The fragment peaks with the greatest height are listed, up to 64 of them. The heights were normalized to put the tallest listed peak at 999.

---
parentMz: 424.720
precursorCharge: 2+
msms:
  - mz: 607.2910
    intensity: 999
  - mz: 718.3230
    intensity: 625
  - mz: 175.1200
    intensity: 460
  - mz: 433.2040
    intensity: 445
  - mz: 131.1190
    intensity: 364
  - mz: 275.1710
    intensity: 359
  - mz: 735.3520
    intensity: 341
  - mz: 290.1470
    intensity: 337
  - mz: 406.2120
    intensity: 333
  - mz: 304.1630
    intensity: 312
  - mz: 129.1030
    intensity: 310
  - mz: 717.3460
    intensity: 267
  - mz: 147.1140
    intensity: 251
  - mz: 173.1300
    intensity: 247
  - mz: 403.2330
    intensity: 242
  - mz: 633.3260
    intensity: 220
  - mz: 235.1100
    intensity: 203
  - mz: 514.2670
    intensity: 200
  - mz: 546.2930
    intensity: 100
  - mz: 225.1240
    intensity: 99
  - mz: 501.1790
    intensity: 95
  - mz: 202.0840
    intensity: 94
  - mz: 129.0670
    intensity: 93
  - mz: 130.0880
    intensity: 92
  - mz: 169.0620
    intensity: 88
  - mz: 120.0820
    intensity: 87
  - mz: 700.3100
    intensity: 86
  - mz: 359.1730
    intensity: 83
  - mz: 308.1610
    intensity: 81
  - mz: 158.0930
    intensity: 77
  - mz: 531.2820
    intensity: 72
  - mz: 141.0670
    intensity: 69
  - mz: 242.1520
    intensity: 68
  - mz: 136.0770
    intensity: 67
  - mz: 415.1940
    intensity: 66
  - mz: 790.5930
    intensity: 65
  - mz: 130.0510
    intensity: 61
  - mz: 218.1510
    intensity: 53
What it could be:
- IQSNMGAK - 99%
Mods: none
Calculated mass: 847.4222 Da
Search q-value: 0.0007
Measured neutral mass: 847.425 Da
Fragment matches: 147.1140 (y1) | 218.1510 (y2) | 275.1710 (y3) | 406.2120 (y4) | 607.2910 (y6) | 735.3520 (y7) | 242.1520 (b2) | 129.1030 (y1-H2O) | 130.0880 (y1-NH3) | 717.3460 (y7-H2O) | 718.3230 (y7-NH3) | 359.1730 (y7-H2O++) | 225.1240 (b2-NH3) | 129.0670 (internal GA) | 202.0840 (internal SN)

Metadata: This one is from Arabidopsis thaliana. Sample details: strain: Col-0; genotype: wild type; material: seedlings (cotyledons); treatment: lincomycin; time: 6 days after sowing; extract: soluble protein fraction. The enzyme used for digestion was trypsin. Measurements were performed with Q Exactive as the instrument.